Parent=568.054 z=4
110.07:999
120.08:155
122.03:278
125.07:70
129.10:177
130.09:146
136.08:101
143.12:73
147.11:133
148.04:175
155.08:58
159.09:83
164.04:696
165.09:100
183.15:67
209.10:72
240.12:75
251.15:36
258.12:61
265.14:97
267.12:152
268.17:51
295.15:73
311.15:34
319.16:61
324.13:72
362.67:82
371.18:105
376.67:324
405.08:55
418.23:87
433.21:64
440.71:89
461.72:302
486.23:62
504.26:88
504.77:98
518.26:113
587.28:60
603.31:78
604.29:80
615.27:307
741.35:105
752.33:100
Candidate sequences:
  RAEEEHLGILGPLIHADVGDK, probability 99%
Modified residues: none; Calculated mass: 2268.1862 Da; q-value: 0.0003; Source protein: Ceruloplasmin (Cp, A0A8I6A708); Observed mass: 2268.187 Da
Peaks accounted for: immonium H = 110.07; y1-H2O = 129.10; y1-NH3 = 130.09; y1 = 147.11; int(GP) = 155.08; int(HA) = 209.10; int(HL) = 251.15; y5-H2O 2+ = 258.12; int(LGP) = 268.17; y3 = 319.16; int(HAD) = 324.13; y7 2+ = 371.18; b6 2+ = 376.67; y4 = 418.23; b7 2+ = 433.21; b8 2+ = 461.72; b4 = 486.23; b9 2+ = 518.26; a5 = 587.28; b11 2+ = 603.31; y6 = 604.29; b5 = 615.27; y7 = 741.35; b6 = 752.33

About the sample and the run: The sample under study is from Rattus norvegicus. Experimental condition: method: nanoLC-MS/MS, data-dependent acquisition, label-free. The proteins were cleaved with trypsin.